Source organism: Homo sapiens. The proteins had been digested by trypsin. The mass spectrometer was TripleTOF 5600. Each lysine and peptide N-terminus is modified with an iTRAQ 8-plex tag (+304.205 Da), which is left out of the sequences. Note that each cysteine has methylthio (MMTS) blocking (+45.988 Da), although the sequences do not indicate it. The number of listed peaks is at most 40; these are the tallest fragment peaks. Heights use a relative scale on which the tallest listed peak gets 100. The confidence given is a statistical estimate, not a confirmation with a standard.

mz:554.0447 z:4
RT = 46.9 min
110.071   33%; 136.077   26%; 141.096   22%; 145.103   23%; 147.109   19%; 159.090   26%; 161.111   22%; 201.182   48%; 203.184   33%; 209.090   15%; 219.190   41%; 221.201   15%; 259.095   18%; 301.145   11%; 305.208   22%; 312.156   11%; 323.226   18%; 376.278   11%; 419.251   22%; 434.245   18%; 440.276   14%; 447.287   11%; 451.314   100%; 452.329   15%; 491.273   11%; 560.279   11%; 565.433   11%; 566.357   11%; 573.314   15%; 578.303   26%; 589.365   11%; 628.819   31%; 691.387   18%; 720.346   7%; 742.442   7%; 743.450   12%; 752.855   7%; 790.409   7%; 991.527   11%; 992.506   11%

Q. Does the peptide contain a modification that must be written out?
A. No, there is none to report.

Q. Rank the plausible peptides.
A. {"EGSIWNHQPCFLK": "99%"}

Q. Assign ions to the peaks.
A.
y1	451.314
b1	434.245
b2	491.273
b3	578.303
b4	691.387
b8++	628.819
immonium H	110.071
immonium W	159.090
intact tag	305.208